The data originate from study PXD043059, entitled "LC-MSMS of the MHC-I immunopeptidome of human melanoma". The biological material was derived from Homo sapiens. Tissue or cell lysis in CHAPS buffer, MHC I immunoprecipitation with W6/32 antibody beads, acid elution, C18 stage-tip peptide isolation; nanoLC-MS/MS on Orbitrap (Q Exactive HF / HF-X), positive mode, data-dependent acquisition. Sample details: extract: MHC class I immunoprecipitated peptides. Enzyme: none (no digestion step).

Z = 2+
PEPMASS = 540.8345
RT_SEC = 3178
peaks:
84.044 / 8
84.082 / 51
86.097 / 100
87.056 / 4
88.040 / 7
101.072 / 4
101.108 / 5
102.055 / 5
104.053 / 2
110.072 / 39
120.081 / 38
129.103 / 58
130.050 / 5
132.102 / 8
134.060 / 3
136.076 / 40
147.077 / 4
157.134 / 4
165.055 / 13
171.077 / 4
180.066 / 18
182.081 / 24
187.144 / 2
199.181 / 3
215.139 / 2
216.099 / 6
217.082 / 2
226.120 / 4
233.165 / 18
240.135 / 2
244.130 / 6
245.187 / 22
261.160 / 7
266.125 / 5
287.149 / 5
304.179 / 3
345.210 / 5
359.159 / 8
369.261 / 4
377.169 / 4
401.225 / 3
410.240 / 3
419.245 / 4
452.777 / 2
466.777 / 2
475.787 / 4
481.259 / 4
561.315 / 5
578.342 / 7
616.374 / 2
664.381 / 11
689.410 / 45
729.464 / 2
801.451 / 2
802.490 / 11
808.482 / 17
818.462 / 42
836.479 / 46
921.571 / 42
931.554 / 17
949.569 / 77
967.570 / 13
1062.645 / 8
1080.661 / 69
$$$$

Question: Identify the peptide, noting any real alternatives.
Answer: FRKEKFLL (almost certain)

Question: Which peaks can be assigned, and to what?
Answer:
m/z 132.102: y1 +L
m/z 245.187: y2 +L
m/z 304.179: b2 +FR
m/z 561.315: b4 +KE
m/z 689.410: b5 +K
m/z 345.210: b5^2
m/z 836.479: b6 +F
m/z 949.569: b7 +L
m/z 287.149: b2-NH3
m/z 818.462: b6-H2O
m/z 931.554: b7-H2O
m/z 466.777: b7-NH3^2
m/z 808.482: a6
m/z 921.571: a7
m/z 1080.661: p
m/z 233.165: internal FL-CO
m/z 261.160: internal FL
m/z 84.044: immonium E-H2O
m/z 84.082: immonium K-NH3
m/z 86.097: immonium L/I
m/z 101.108: immonium K
m/z 102.055: immonium E
m/z 120.081: immonium F

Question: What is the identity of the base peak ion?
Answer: The ion at m/z 86.097 is immonium L/I, corresponding to the immonium ion of leucine or isoleucine.

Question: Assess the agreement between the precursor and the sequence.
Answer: +4.9 ppm, based on a calculated m/z of 540.8319.